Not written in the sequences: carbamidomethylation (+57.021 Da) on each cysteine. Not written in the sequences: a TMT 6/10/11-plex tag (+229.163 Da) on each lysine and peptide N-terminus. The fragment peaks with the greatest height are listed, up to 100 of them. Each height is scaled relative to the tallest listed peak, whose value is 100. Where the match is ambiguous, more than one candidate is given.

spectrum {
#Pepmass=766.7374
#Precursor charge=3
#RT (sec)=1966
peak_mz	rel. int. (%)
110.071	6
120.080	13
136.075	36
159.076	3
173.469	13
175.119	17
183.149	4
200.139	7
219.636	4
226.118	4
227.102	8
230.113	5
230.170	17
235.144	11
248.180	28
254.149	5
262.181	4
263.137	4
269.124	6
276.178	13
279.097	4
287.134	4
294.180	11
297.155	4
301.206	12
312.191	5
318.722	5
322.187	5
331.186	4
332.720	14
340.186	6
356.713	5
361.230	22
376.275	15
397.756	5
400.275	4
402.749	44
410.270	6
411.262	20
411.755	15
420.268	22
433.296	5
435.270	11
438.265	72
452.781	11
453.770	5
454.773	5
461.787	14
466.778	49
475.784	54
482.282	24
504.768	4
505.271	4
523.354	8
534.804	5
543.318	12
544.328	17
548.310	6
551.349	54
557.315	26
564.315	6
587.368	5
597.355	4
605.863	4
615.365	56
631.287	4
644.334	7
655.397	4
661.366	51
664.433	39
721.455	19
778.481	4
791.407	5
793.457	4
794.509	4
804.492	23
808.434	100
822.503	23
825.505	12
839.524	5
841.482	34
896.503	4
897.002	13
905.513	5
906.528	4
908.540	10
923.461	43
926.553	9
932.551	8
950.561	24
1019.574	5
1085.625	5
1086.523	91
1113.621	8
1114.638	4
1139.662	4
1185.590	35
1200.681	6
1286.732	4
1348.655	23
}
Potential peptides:
- AHILGTQYVYDFPELFR: near certain
Modified residues: only the fixed ones; Molecular formula: C107[13C]4H161N24[15N]O28; Precursor error: -6.2 ppm; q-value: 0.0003; From protein: Acetyl-CoA carboxylase-like protein (CTHT_0021690, G0S3L5); Location: 1538-1554; Taxon: Chaetomium thermophilum; Neutral mass: 2297.190 Da
Matched peaks:
110.071 → imm(H)
120.080 → imm(F)
136.075 → imm(Y)
159.076 → internal GT
175.119 → y1
219.636 → b2++
227.102 → internal PE
230.113 → internal TQ
230.170 → cleaved tag
235.144 → internal YV-CO
263.137 → internal YV
269.124 → internal GTQ-H2O
276.178 → b3++
279.097 → internal YD
287.134 → internal GTQ
301.206 → b1
322.187 → y2
331.186 → y5++
332.720 → b4++
340.186 → internal PEL
361.230 → b5++
402.749 → b6-H2O++
410.270 → a2
411.755 → b6++
435.270 → y3
438.265 → b2
466.778 → b7-H2O++
475.784 → b7++
523.354 → a3
548.310 → b8-H2O++
551.349 → b3
557.315 → b8++
564.315 → y4
644.334 → y5-NH3
661.366 → y5
664.433 → b4
721.455 → b5
791.407 → y6-NH3
794.509 → a6
804.492 → b6-H2O
808.434 → y6
822.503 → b6
923.461 → y7
932.551 → b7-H2O
950.561 → b7
1085.625 → a8
1086.523 → y8
1113.621 → b8
1185.590 → y9
1348.655 → y10

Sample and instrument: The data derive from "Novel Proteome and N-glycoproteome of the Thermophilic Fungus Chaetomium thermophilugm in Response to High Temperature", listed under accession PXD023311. Source organism: Thermochaetoides thermophila. Recorded for this sample: strain: CGMCC 3.17990; material: mycelium; medium: CCM medium; time: 3 days growth; temperature: 30, 50 and 55 °C mixed in one TMT set; fraction: 18. The proteins were cleaved with trypsin. Peptides were fragmented with HCD and the spectra were recorded on Q Exactive Plus.